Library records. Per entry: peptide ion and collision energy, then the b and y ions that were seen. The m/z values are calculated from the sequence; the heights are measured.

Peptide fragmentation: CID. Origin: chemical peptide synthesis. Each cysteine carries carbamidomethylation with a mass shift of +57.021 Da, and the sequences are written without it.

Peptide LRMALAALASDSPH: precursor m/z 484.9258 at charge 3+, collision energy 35
(156.077 : 600) <y1>
(253.130 : 400) <y2>
(307.132 : 600) <y6²⁺>
(340.162 : 800) <y3>
(363.674 : 800) <y7²⁺>
(364.218 : 1600) <b7²⁺>
(399.193 : 600) <y8²⁺>
(420.760 : 7997) <b8²⁺>
(455.188 : 2199) <y4>
(456.278 : 9999) <b9²⁺>
(472.270 : 800) <b4>
(499.794 : 3000) <b10²⁺>
(526.772 : 400) <y11²⁺>
(542.221 : 4399) <y5>
(557.308 : 1200) <b11²⁺>
(585.354 : 400) <b5>
(600.824 : 200) <b12²⁺>
(613.258 : 6201) <y6>
(649.350 : 200) <b13²⁺>
(656.391 : 600) <b6>
(670.343 : 800) <y13²⁺>
(726.342 : 400) <y7>
(727.428 : 2600) <b7>
(840.512 : 600) <b8>

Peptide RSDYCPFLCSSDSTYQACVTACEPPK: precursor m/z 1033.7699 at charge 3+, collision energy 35
(341.218 : 1899) <y3>
(359.167 : 300) <b3>
(470.261 : 300) <y4>
(520.237 : 200) <b8²⁺>
(522.231 : 500) <b4>
(566.760 : 100) <y10²⁺>
(630.292 : 1300) <y5>
(630.789 : 800) <y11²⁺>
(643.768 : 200) <b10²⁺>
(682.261 : 1800) <b5>
(687.284 : 200) <b11²⁺>
(701.329 : 2400) <y6>
(712.321 : 400) <y12²⁺>
(744.798 : 200) <b12²⁺>
(762.845 : 300) <y13²⁺>
(779.314 : 100) <b6>
(788.314 : 400) <b13²⁺>
(802.376 : 4699) <y7>
(806.361 : 200) <y14²⁺>
(838.838 : 600) <b14²⁺>
(863.874 : 200) <y15²⁺>
(901.445 : 2199) <y8>
(907.390 : 500) <y16²⁺>
(920.369 : 1700) <b15²⁺>
(926.383 : 1300) <b7>
(950.906 : 1200) <y17²⁺>
(984.399 : 3501) <b16²⁺>
(1019.917 : 4199) <b17²⁺>
(1039.467 : 1100) <b8>
(1061.475 : 3899) <y9>
(1087.464 : 700) <y19²⁺>
(1099.932 : 900) <b18²⁺>
(1132.513 : 4199) <y10>
(1149.467 : 4099) <b19²⁺>
(1160.998 : 300) <y20²⁺>
(1199.497 : 2400) <b9>
(1209.524 : 2300) <y21²⁺>
(1235.509 : 1600) <b21²⁺>
(1260.571 : 3100) <y11>
(1286.529 : 500) <b10>
(1289.539 : 500) <y22²⁺>
(1315.524 : 1999) <b22²⁺>
(1371.071 : 1200) <y23²⁺>
(1373.561 : 400) <b11>
(1380.046 : 9999) <b23²⁺>
(1423.634 : 1100) <y12>
(1428.572 : 400) <b24²⁺>
(1488.588 : 400) <b12>
(1524.682 : 300) <y13>
(1575.620 : 200) <b13>
(1611.714 : 200) <y14>
(1676.668 : 400) <b14>
(1726.741 : 200) <y15>
(1839.731 : 300) <b15>

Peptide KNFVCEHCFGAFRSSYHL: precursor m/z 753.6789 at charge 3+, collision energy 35
(243.145 : 300) <b2>
(245.145 : 100) <b4²⁺>
(269.161 : 600) <y2>
(381.698 : 100) <y6²⁺>
(389.681 : 400) <b6²⁺>
(390.214 : 100) <b3>
(455.233 : 200) <y7²⁺>
(458.211 : 400) <b7²⁺>
(489.282 : 300) <b4>
(490.751 : 500) <y8²⁺>
(519.256 : 200) <y4>
(538.226 : 700) <b8²⁺>
(592.796 : 300) <y10²⁺>
(606.288 : 300) <y5>
(611.760 : 800) <b9²⁺>
(640.271 : 700) <b10²⁺>
(649.313 : 400) <b5>
(672.811 : 1800) <y11²⁺>
(675.790 : 800) <b11²⁺>
(741.341 : 1300) <y12²⁺>
(762.389 : 300) <y6>
(778.355 : 600) <b6>
(805.862 : 300) <y13²⁺>
(827.374 : 300) <b13²⁺>
(870.890 : 600) <b14²⁺>
(885.877 : 1700) <y14²⁺>
(909.458 : 400) <y7>
(914.406 : 1200) <b15²⁺>
(915.414 : 800) <b7>
(935.412 : 3200) <y15²⁺>
(980.495 : 500) <y8>
(995.938 : 7900) <b16²⁺>
(1008.946 : 5200) <y16²⁺>
(1037.516 : 1200) <y9>
(1064.467 : 2600) <b17²⁺>
(1065.967 : 9999) <y17²⁺>
(1184.585 : 800) <y10>
(1344.615 : 300) <y11>

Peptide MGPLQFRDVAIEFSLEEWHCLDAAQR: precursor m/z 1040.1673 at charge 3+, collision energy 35
(303.178 : 100) <y2>
(374.215 : 500) <y3>
(399.206 : 200) <b4>
(415.721 : 100) <b7²⁺>
(445.252 : 5800) <y4>
(473.234 : 300) <b8²⁺>
(485.730 : 1500) <y8²⁺>
(522.768 : 100) <b9²⁺>
(527.265 : 300) <b5>
(558.287 : 800) <b10²⁺>
(560.279 : 1500) <y5>
(578.769 : 1100) <y9²⁺>
(614.829 : 600) <b11²⁺>
(643.291 : 700) <y10²⁺>
(673.363 : 1899) <y6>
(674.333 : 1100) <b6>
(679.350 : 800) <b12²⁺>
(707.812 : 800) <y11²⁺>
(752.884 : 400) <b13²⁺>
(764.354 : 1000) <y12²⁺>
(796.401 : 600) <b14²⁺>
(807.870 : 700) <y13²⁺>
(830.434 : 800) <b7>
(833.393 : 8398) <y7>
(852.943 : 800) <b15²⁺>
(881.404 : 2099) <y14²⁺>
(917.464 : 700) <b16²⁺>
(945.461 : 1999) <b8>
(970.452 : 8598) <y8>
(981.985 : 800) <b17²⁺>
(1002.468 : 1000) <y16²⁺>
(1044.530 : 700) <b9>
(1075.025 : 500) <b18²⁺>
(1087.520 : 900) <y18²⁺>
(1115.567 : 2199) <b10>
(1143.554 : 3701) <b19²⁺>
(1145.034 : 2300) <y19²⁺>
(1156.532 : 4099) <y9>
(1223.084 : 400) <y20²⁺>
(1223.570 : 2600) <b20²⁺>
(1228.651 : 3401) <b11>
(1280.112 : 700) <b21²⁺>
(1285.574 : 2800) <y10>
(1296.619 : 500) <y21²⁺>
(1337.625 : 9999) <b22²⁺>
(1357.693 : 3100) <b12>
(1360.648 : 700) <y22²⁺>
(1373.144 : 1700) <b23²⁺>
(1408.662 : 1800) <b24²⁺>
(1414.617 : 1999) <y11>
(1465.716 : 300) <y24²⁺>
(1472.692 : 1800) <b25²⁺>
(1494.227 : 300) <y25²⁺>
(1504.762 : 1100) <b13>
(1527.701 : 800) <y12>
(1591.794 : 500) <b14>
(1614.733 : 800) <y13>
(1704.878 : 900) <b15>
(1761.801 : 200) <y14>
(1833.920 : 800) <b16>
(1890.844 : 200) <y15>
(1962.963 : 1000) <b17>

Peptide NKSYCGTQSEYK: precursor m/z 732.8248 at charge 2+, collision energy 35
(243.145 : 1200) <b2>
(310.176 : 2099) <y2>
(330.177 : 800) <b3>
(406.174 : 200) <b7²⁺>
(439.219 : 200) <y3>
(493.241 : 900) <b4>
(526.251 : 1000) <y4>
(653.271 : 900) <b5>
(654.309 : 700) <y5>
(675.803 : 2500) <y11²⁺>
(710.293 : 500) <b6>
(755.357 : 500) <y6>
(811.340 : 400) <b7>
(812.378 : 3200) <y7>
(939.399 : 600) <b8>
(972.409 : 4099) <y8>
(1026.431 : 400) <b9>
(1135.472 : 5097) <y9>
(1155.474 : 3200) <b10>
(1222.505 : 9999) <y10>
(1318.537 : 1200) <b11>

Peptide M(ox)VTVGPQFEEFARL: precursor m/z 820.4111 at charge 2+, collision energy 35
(247.111 : 571) <b2>
(288.203 : 286) <y2>
(348.159 : 571) <b3>
(359.240 : 571) <y3>
(447.227 : 1142) <b4>
(504.249 : 571) <b5>
(506.309 : 1142) <y4>
(568.790 : 571) <y9²⁺>
(597.301 : 857) <y10²⁺>
(601.301 : 286) <b6>
(635.351 : 1142) <y5>
(646.835 : 857) <y11²⁺>
(697.359 : 4284) <y12²⁺>
(729.360 : 857) <b7>
(746.893 : 2285) <y13²⁺>
(754.864 : 9999) <b13²⁺>
(764.394 : 8857) <y6>
(876.428 : 571) <b8>
(911.462 : 857) <y7>
(1005.471 : 857) <b9>
(1039.521 : 286) <y8>
(1134.514 : 571) <b10>
(1136.573 : 3142) <y9>
(1193.595 : 7997) <y10>
(1281.582 : 571) <b11>
(1292.663 : 1999) <y11>
(1352.619 : 571) <b12>
(1393.711 : 1714) <y12>

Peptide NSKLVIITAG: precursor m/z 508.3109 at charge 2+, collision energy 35
(248.124 : 3928) <y3>
(330.177 : 357) <b3>
(361.208 : 5356) <y4>
(384.753 : 714) <b7²⁺>
(435.276 : 6069) <b8²⁺>
(443.261 : 714) <b4>
(451.289 : 357) <y9²⁺>
(470.795 : 9999) <b9²⁺>
(474.292 : 5356) <y5>
(542.330 : 5356) <b5>
(573.361 : 714) <y6>
(655.414 : 7856) <b6>
(768.498 : 9286) <b7>
(869.545 : 3928) <b8>

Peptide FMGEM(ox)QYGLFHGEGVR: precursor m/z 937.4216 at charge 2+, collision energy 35
(331.209 : 1600) <y3>
(460.251 : 800) <y4>
(465.180 : 1200) <b4>
(486.257 : 800) <y9²⁺>
(517.273 : 5200) <y5>
(612.216 : 800) <b5>
(631.817 : 800) <y11²⁺>
(654.332 : 9599) <y6>
(679.289 : 1200) <b11²⁺>
(705.335 : 2400) <y12²⁺>
(707.800 : 800) <b12²⁺>
(740.274 : 1999) <b6>
(772.321 : 1200) <b13²⁺>
(798.367 : 5600) <y14²⁺>
(800.832 : 1200) <b14²⁺>
(801.400 : 9999) <y7>
(850.366 : 2800) <b15²⁺>
(863.887 : 3601) <y15²⁺>
(903.338 : 2400) <b7>
(914.484 : 6000) <y8>
(971.506 : 8798) <y9>
(1073.443 : 1600) <b9>
(1134.569 : 6401) <y10>
(1220.511 : 1600) <b10>
(1262.628 : 1600) <y11>
(1357.570 : 5600) <b11>
(1409.663 : 800) <y12>
(1414.592 : 800) <b12>
(1543.634 : 1600) <b13>
(1699.724 : 1200) <b15>

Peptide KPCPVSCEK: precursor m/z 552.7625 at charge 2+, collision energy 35
(226.155 : 2666) <b2>
(276.155 : 333) <y2>
(386.186 : 1000) <b3>
(436.186 : 500) <y3>
(440.189 : 1333) <y7²⁺>
(479.710 : 333) <b8²⁺>
(488.715 : 5497) <y8²⁺>
(523.218 : 2167) <y4>
(582.307 : 500) <b5>
(622.286 : 333) <y5>
(669.339 : 1166) <b6>
(719.339 : 9999) <y6>
(829.370 : 833) <b7>
(879.370 : 7333) <y7>
(958.412 : 3000) <b8>
(976.423 : 5668) <y8>

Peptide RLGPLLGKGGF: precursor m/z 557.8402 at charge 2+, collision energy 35
(166.086 : 900) <y1>
(223.108 : 200) <y2>
(270.192 : 400) <b2>
(280.129 : 500) <y3>
(327.214 : 600) <b3>
(408.224 : 1500) <y4>
(418.279 : 400) <b8²⁺>
(424.267 : 300) <b4>
(446.790 : 3798) <b9²⁺>
(465.246 : 3899) <y5>
(475.301 : 4799) <b10²⁺>
(537.351 : 3501) <b5>
(578.330 : 1000) <y6>
(650.435 : 9999) <b6>
(691.414 : 300) <y7>
(707.456 : 5497) <b7>
(788.466 : 300) <y8>
(835.551 : 3601) <b8>
(845.488 : 400) <y9>
(892.573 : 200) <b9>
(949.594 : 400) <b10>
(958.572 : 300) <y10>